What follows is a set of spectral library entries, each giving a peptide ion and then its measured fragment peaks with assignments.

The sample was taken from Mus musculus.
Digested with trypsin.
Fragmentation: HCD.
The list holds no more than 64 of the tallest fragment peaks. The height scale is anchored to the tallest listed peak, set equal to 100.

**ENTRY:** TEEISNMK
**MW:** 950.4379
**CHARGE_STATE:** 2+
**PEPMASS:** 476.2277
# mz  RelativeIntensity  label
70.066  20
72.082  17
74.061  24  a1
84.045  15  imm E-H2O
84.082  29  imm K-NH3
86.097  40  imm L/I
101.071  9
102.055  17  imm E
104.053  7  imm M
110.072  34
120.081  10
129.103  34  y1-H2O
130.086  9  y1-NH3
136.076  16
140.071  14
143.118  3
147.113  27  y1
159.077  3
167.082  3
168.066  12
170.045  4
175.119  16
185.092  15
187.072  3
197.129  7
199.071  3
202.083  7  internal SN
203.103  100  a2
207.114  7
207.480  16
207.492  38
213.088  11  b2-H2O
215.139  9
218.150  4
221.129  9
225.099  3
231.098  63  b2
237.135  7
240.170  3
241.081  7  internal EE-H2O
249.016  3
259.093  3  internal EE
278.153  13  y2
303.286  6
303.307  16
312.157  3
351.684  8
360.140  10  b3
361.204  12
375.171  4  y3-NH3
385.220  3
392.197  8  y3
403.668  9
417.552  3
436.695  3
458.259  10
462.202  3  y4-NH3
467.224  3  parent-H2O²⁺
470.223  3
479.229  46  y4
592.314  30  y5
703.343  9  y6-H2O
721.356  52  y6
813.483  3
Match confidence: high, 99%

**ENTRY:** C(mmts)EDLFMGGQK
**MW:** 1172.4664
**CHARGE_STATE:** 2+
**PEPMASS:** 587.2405
# mz  RelativeIntensity  label
147.113  11  y1
159.092  10
173.129  11
175.119  13
178.223  20
178.233  8
181.097  11
201.123  19  internal DL-CO
203.048  16
209.092  12
228.134  14
229.118  13  internal DL
232.140  27
233.041  9
251.052  81  a2
258.145  8  y2-NH3
262.020  9
279.047  41  b2
282.182  8
288.203  8
291.134  7
300.644  7
327.203  8
328.129  11
332.194  12  y3
341.218  12
347.168  7
375.203  18
376.187  8  internal DLF
389.214  45  y4
394.074  83  b3
395.266  8
404.226  9
429.250  13
446.276  26
460.293  8
472.222  9
472.771  7
474.272  25
479.164  8
488.286  13
519.253  14
520.255  56  y5
542.333  10
559.362  14
561.299  19
577.821  12
600.281  17
632.334  18
646.351  8
667.322  80  y6
689.360  10
700.410  8
701.412  16
713.364  17
760.394  7
780.407  33  y7
812.433  7
847.427  22
885.532  8
895.433  100  y8
948.472  28
951.437  7
1024.473  10  y9
Match confidence: high, 99%

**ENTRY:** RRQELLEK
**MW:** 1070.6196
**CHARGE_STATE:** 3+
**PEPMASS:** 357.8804
# mz  RelativeIntensity  label
147.113  25  y1
155.082  5
157.108  4  b2²⁺
175.119  15
216.134  4
221.138  4  b3²⁺
226.118  9
235.627  27
240.134  8
243.146  5
244.166  4
258.145  10  y2-H2O
263.148  4
271.661  22
276.155  6  y2
277.145  8  b4-NH3²⁺
284.153  18
285.659  100  b4²⁺
286.009  5
287.006  7
288.007  15
294.168  4
306.017  4
314.693  4
328.203  20
333.188  12
336.664  5
341.709  10
342.201  68  b5²⁺
345.224  4
345.670  8
348.806  4
349.719  6
356.229  8
360.029  25
376.079  7
384.746  80
389.238  5  y3
398.250  7
398.743  54  b6²⁺
407.253  6
407.749  5
424.241  7  b3-NH3
440.755  4
449.267  78
462.774  4
463.264  51  b7²⁺
470.247  18
471.778  13
472.270  34
482.279  4
490.241  4
511.263  4
516.314  4
531.325  4
553.282  30  b4-NH3
567.299  6
587.294  18
624.347  4
628.377  14
666.368  25  b5-NH3
683.395  8  b5
690.331  5
779.453  7  b6-NH3
Match confidence: high, 99%